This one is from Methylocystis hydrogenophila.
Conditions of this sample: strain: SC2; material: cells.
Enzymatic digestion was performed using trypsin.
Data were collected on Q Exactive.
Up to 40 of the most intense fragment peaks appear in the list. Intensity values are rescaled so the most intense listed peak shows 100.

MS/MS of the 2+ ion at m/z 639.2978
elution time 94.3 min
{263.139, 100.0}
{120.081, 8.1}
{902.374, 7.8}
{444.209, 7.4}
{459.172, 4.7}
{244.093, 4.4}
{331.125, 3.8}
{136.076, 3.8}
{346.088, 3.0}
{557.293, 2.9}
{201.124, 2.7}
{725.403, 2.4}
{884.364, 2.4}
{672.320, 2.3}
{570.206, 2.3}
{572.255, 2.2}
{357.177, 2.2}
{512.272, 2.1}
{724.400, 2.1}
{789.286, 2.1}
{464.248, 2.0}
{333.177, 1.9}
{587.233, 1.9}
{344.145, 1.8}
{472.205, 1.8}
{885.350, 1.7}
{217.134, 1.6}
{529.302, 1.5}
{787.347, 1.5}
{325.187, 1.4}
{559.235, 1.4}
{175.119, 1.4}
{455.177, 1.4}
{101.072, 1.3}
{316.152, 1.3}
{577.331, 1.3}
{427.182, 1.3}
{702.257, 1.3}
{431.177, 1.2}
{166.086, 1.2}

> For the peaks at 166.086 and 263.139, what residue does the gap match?
The residue mass of proline (P) is 97.053, which matches the gap of 97.053.

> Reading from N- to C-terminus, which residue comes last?
Phenylalanine [F].

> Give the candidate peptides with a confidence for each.
LSDQLDDDIPF (confident)

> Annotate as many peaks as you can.
imm. Q: 101.072
imm. F: 120.081
y1: 166.086
b2: 201.124
int(DQ): 244.093
y2: 263.139
b3: 316.152
int(SDQ): 331.125
int(LDD): 344.145
int(DDD): 346.088
int(DQL): 357.177
b4-NH3: 427.182
b4: 444.209
int(LDDD): 459.172
int(DQLD): 472.205
b5: 557.293
b6: 672.320
b7: 787.347
b8-H2O: 884.364
b8-NH3: 885.350
b8: 902.374